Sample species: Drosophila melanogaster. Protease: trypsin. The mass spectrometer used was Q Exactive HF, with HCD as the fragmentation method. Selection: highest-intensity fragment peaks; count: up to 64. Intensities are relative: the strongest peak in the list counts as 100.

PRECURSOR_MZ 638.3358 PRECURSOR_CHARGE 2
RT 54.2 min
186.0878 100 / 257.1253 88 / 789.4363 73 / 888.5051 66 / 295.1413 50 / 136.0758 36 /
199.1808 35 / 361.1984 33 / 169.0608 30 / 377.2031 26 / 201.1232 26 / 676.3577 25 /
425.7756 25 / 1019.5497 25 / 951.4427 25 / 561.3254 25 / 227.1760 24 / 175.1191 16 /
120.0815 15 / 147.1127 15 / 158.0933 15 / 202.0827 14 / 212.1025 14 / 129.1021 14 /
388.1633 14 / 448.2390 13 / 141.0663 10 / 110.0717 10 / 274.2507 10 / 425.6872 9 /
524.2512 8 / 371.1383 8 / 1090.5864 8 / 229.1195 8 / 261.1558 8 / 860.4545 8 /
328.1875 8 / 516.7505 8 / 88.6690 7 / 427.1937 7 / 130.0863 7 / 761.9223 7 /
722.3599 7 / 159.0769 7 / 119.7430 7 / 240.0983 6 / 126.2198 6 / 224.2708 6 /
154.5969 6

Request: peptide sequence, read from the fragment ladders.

Precursor: m/z 638.3358; charge: 2+; neutral mass: 1274.657 Da.

The y ladder begins at 19.018 (water plus a proton) and is read from the C-terminus:
y1 147.1127: +128.0949 = K
y3 377.2031: +230.0904 = possibly E + T, or M + V
y4 448.2390: +71.0359 = A
y5 561.3254: +113.0864 = L/I
y6 676.3577: +115.0323 = D
y7 789.4363: +113.0786 = L/I
y8 888.5051: +99.0688 = V
y9 1019.5497: +131.0446 = M
y10 1090.5864: +71.0367 = A
Step from the final y ion to the whole peptide (MH+): 185.08 = possibly A + N, or G + Q

Series: b; read from: N-terminus; start: a proton (1.007):
b2 186.0878: +185.0805 = possibly A + N, or G + Q
b3 257.1253: +71.0375 = A
b4 388.1633: +131.0380 = M

These singly charged ions give only part of the sequence: [185.0805]AMVLDLA[230.0904]K. L = Leu or Ile.

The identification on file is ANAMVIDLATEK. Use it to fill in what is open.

AN weighs 185.080, for the gap of 185.0805.
TE weighs 230.090, for the gap of 230.0904.
Its calculated mass is 1274.654 Da, and the precursor gives 1274.657.

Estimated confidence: very high, 99%
Interpreted peaks: y1-H2O (129.1021) | y1-NH3 (130.0863) | y1 (147.1127) | a2 (158.0933) | b2-NH3 (169.0608) | b2 (186.0878) | int(ID-CO) (201.1232) | int(ID) (229.1195) | b3-NH3 (240.0983) | b3 (257.1253) | int(VID) (328.1875) | b4-NH3 (371.1383) | y3 (377.2031) | b4 (388.1633) | y4 (448.2390) | y5 (561.3254) | y6 (676.3577) | y7 (789.4363) | y8 (888.5051) | y9 (1019.5497) | y10 (1090.5864)